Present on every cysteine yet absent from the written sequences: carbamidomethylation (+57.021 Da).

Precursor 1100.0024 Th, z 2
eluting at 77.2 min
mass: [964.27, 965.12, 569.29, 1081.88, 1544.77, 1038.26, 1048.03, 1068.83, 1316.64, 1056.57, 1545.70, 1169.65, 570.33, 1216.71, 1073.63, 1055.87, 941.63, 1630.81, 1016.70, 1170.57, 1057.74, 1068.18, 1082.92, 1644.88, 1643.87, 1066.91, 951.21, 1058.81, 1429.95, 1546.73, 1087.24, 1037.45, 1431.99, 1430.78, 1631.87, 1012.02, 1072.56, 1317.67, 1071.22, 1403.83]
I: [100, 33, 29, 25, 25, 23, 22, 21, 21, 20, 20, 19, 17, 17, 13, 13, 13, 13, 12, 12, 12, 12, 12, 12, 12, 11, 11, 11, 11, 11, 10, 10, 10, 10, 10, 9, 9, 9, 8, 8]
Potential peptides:
1) GSQPADVDLM(+15.99)IDCLVSCFR	99%
PTMs: oxidation on M10
Molecular formula: C91H147N25O32S3
Precursor mass error: +4.4 ppm
Explained intensity: 48%
Bond coverage: 8 of 18
Source protein: Neurofibromin (Nf1, Q04690)
Protein positions: 367-385
Organism: Mus musculus
Measured neutral mass: 2197.990 Da
Labelled peaks: y4 at 569.29 | y7 at 941.63 | y16++ at 964.27 | y8 at 1056.57 | y8 M+1 at 1057.74 | y9 at 1169.65 | y9 M+1 at 1170.57 | y10 at 1316.64 | y10 M+1 at 1317.67 | y12 at 1544.77 | y12 M+1 at 1545.70 | b15 at 1630.81 | b15 M+1 at 1631.87 | y13 at 1643.87 | y13 M+1 at 1644.88

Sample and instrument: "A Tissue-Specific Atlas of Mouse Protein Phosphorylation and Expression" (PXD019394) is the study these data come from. Material from Mus musculus was analysed. Recorded for this sample: run type: fraction series; material: brain; extract: whole proteome, in-gel tryptic digest; fraction: 2. Digested with trypsin. The measurements used LTQ Orbitrap as the mass spectrometer and CID for fragmentation. Fragment tolerance: 0.5 m/z.